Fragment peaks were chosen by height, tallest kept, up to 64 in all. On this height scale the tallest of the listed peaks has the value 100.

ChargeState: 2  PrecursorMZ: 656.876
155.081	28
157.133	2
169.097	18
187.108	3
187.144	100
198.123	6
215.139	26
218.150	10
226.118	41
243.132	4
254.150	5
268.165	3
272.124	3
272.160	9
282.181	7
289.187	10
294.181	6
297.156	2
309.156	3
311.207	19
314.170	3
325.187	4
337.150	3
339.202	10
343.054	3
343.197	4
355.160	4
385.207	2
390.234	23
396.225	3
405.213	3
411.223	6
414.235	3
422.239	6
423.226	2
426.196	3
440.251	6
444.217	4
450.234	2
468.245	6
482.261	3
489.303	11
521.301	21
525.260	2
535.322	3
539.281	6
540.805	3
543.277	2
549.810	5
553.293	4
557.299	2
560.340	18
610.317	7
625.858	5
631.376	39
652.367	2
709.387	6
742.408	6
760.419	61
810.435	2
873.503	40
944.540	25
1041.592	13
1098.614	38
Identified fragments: 218.150 y_2 | 289.187 y_3 | 390.234 y_4 | 489.303 y_5 | 560.340 y_6 | 631.376 y_7 | 760.419 y_8 | 873.503 y_9 | 944.540 y_10 | 1041.592 y_11 | 521.301 y_11++ | 1098.614 y_12 | 549.810 y_12++ | 215.139 b_2 | 272.160 b_3 | 440.251 b_5 | 742.408 y_8-H2O | 540.805 y_12-H2O++ | 254.150 b_3-H2O | 422.239 b_5-H2O | 535.322 b_6-H2O | 187.144 a_2 | 155.081 GP internal | 169.097 PA internal | 226.118 GPA internal | 243.132 LE internal | 268.165 LGP internal | 272.124 EAA internal | 282.181 PAL internal | 314.170 ALE internal | 339.202 LGPA internal | 343.197 AAVT internal | 385.207 ALEA internal | 411.223 PALE internal | 482.261 PALEA internal
Likeliest peptide: TLGPALEAAVTAAK, probability 0.99
Formula: C58H101N15O19
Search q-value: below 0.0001
Protein's organism: Ruegeria pomeroyi
Neutral mass: 1311.737 Da
Order not shown by the fragments: T1-L2, A13-K14

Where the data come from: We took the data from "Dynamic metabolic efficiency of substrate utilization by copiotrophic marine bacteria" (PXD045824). Species in the dataset: Alteromonas macleodii and Ruegeria pomeroyi DSS-3. The sample: strain: DSS-3; material: cells; medium: glucose + acetate. Proteolysis was carried out with trypsin. Which instrument? Orbitrap Fusion.